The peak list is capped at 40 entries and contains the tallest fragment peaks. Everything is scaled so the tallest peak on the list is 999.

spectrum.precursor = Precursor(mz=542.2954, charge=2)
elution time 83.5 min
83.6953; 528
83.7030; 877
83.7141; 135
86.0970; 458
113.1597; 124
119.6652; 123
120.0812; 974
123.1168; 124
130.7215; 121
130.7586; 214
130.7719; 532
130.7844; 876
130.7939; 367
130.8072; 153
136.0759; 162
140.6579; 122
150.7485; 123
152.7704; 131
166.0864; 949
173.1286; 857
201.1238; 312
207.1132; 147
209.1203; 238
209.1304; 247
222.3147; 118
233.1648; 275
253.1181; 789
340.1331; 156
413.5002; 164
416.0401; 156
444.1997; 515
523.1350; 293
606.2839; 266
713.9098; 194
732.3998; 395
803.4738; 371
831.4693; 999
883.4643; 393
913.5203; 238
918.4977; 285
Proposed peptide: TVFREVVSF
Probability correct: 0.99
Could also be: n/a
Chemical formula: C51H78N12O14 | Precursor mass error: +0.2 ppm | Intensity explained: 44% | Bond coverage: 4 of 8 | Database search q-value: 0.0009 | Protein match: Cytosolic endo-beta-N-acetylglucosaminidase (ENGASE, Q8NFI3) | Residues the ladder does not order: T1-V2, F3-V6
Annotated peaks: Imm-F = 120.0812 | y1+ = 166.0864 | a2+ = 173.1286 | b2+ = 201.1238 | y2+ = 253.1181 | b6+ = 732.3998 | a7+ = 803.4738 | b7+ = 831.4693 | y7+ = 883.4643 | b8+ = 918.4977

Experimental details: Sample: Homo sapiens. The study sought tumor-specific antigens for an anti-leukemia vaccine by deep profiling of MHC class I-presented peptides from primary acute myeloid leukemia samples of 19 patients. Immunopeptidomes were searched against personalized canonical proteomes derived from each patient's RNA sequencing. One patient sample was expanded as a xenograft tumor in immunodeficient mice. The sample: material: leukemic blasts; clinical group: acute myeloid leukemia; extract: MHC class I peptides. The experiment did not involve protease digestion of the sample. What were the spectra measured on? Q Exactive HF.